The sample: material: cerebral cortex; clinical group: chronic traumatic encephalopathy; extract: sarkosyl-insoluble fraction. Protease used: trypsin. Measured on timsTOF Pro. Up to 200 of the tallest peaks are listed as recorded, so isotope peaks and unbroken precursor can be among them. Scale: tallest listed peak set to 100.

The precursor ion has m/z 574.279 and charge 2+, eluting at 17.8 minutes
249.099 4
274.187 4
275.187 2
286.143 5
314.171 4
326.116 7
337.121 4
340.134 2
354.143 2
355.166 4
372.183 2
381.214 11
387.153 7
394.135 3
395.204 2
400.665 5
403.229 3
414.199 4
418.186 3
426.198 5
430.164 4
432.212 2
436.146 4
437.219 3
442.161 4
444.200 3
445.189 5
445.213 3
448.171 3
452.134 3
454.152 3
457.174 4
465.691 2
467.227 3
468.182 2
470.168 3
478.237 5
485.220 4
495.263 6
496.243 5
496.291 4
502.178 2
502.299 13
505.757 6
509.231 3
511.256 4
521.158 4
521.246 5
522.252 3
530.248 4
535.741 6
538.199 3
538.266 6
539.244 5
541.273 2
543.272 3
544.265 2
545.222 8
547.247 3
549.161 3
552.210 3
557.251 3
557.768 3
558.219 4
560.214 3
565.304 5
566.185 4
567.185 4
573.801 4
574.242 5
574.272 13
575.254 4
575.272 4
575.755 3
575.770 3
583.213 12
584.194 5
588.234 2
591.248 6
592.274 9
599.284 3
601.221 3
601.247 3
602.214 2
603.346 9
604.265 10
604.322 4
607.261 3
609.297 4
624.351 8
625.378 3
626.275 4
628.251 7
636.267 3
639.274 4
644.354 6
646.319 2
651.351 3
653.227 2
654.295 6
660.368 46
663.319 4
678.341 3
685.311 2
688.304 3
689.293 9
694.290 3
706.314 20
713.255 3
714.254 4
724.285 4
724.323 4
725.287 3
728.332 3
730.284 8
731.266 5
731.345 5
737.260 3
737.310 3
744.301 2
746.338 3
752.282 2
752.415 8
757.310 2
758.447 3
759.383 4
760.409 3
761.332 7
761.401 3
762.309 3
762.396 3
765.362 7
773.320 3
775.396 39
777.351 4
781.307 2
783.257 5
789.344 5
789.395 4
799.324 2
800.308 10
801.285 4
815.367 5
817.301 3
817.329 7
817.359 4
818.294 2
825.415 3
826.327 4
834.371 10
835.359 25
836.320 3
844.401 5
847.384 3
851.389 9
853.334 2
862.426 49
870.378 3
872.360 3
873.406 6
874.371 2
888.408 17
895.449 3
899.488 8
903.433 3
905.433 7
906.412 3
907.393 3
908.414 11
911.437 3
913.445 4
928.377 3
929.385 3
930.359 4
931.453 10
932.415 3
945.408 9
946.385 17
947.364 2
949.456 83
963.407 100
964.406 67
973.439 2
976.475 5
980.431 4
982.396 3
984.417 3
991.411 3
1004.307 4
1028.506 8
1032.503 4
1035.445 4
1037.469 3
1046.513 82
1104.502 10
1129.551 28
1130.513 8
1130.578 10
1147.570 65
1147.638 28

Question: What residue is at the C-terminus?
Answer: That is arginine (R).

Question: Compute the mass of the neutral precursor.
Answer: Using (m/z − 1.00728) × 2, the mass is 1146.543 Da.

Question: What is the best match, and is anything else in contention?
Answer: TPSSDGTVEVR
Confidence: 99%

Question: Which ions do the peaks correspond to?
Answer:
ion	m/z
y2 +VR	274.187
y3 +E	403.229
y4 +V	502.299
y5 +T	603.346
y6 +G	660.368
y7 +D	775.396
y8 +S	862.426
y9 +S	949.456
y10 +P	1046.513
b3 +TPS	286.143
b6 +SDG	545.222
b9 +TVE	874.371
b10 +V	973.439
y9-H2O	931.453
y10-H2O	1028.506
b7-H2O	628.251
internal PSSD	387.153

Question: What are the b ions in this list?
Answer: b3, b6, b9 and b10.

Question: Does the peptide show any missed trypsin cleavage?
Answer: It has none.